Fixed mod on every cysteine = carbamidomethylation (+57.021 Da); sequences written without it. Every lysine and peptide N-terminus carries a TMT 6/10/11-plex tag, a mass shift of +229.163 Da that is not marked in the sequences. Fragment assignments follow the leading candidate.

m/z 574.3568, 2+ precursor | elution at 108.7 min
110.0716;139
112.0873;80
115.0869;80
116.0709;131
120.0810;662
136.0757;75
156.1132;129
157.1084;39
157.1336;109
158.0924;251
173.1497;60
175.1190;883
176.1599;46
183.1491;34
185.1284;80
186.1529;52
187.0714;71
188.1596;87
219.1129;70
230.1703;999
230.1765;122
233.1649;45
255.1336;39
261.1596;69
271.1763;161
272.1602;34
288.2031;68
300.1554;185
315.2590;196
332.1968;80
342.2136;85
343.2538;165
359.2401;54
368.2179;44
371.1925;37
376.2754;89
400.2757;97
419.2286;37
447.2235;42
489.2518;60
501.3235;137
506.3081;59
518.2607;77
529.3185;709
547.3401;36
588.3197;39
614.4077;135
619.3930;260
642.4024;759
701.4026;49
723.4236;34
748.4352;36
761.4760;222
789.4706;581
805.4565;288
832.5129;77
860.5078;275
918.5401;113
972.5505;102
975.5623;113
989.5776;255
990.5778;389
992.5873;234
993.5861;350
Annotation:
ion	m/z
y(1) +R	175.12
y(2) +L	288.20
y(3) +A	359.24
y(4) +F	506.31
y(5) +L	619.39
y(6) +E	748.44
y(7) +G	805.46
b(1) +I	343.25
b(2) +G	400.28
b(3) +E	529.32
b(4) +L	642.40
b(5) +F	789.47
b(6) +A	860.51
y(1)-H2O	157.11
y(1)-NH3	158.09
y(2)-NH3	271.18
y(3)-NH3	342.21
a(1)	315.26
a(3)	501.32
a(4)	614.41
a(5)	761.48
a(6)	832.51
internal-AL-CO	157.13
internal-AL	185.13
internal-GE	187.07
internal-FA	219.11
internal-LF-CO	233.16
internal-LF	261.16
internal-GEL	300.16
internal-LFA	332.20
internal-GELF	447.22
immonium R-NH3	112.09
immonium F	120.08
tag ion	230.17
Proposed sequence: IGELFALR
Reliability: 99%
Competing matches: none found
Mods: only the fixed ones | Calculated mass: 1146.6964 Da | Mass error: +2.3 ppm | Bonds covered: 7 of 7 | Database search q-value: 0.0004 | Protein: Required for meiotic nuclear division protein 1 homolog (RMND1, Q9NWS8) | Organism: Homo sapiens | Precursor neutral mass: 1146.699 Da

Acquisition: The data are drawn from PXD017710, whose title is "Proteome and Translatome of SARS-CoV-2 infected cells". Organism of origin: Homo sapiens. Conditions of this sample: run type: fraction series; material: cells; fraction: 7. Peptides were generated by digestion with trypsin. The measurements used Q Exactive HF as the mass spectrometer and HCD for fragmentation.